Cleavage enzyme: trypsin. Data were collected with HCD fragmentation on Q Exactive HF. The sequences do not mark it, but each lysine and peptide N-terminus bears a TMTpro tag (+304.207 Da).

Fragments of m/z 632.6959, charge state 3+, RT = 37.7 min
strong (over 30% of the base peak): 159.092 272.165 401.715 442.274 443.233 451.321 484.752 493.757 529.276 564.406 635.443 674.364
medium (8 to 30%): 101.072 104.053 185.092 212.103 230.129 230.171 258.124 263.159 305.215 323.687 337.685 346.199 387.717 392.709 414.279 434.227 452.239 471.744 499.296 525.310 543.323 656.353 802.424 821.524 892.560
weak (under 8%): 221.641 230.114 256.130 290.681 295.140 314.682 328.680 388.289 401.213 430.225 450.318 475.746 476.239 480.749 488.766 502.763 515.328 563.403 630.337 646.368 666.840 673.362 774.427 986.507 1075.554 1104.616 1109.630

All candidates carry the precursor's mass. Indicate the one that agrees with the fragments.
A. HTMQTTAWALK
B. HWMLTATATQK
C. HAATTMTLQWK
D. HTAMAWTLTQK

Choice A, HTMQTTAWALK. Looking at matched b and y ions, we get 17 for A, 4 for B, 4 for C and 5 for D.

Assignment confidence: high
Annotation: y(1) at 451.321, y(2) at 564.406, y(3) at 635.443, y(4) at 821.524, y(5) at 892.560, b(1) at 442.274, b(1)++ at 221.641, b(2) at 543.323, b(2)++ at 272.165, b(3) at 674.364, b(3)++ at 337.685, b(4) at 802.424, b(4)++ at 401.715, b(5)++ at 452.239, b(6)++ at 502.763, b(7) at 1075.554, b(9)++ at 666.840, b(2)-H2O at 525.310, b(2)-H2O++ at 263.159, b(3)-H2O at 656.353, b(3)-H2O++ at 328.680, b(4)-H2O++ at 392.709, b(5)-H2O++ at 443.233, b(6)-H2O at 986.507, b(6)-H2O++ at 493.757, b(7)-H2O++ at 529.276, a(1) at 414.279, a(2) at 515.328, a(3) at 646.368, a(4) at 774.427, int QT-H2O at 212.103, int QT at 230.114, int AW-CO at 230.129, int AW at 258.124, imm Q at 101.072, imm M at 104.053, imm W at 159.092, tag ion at 305.215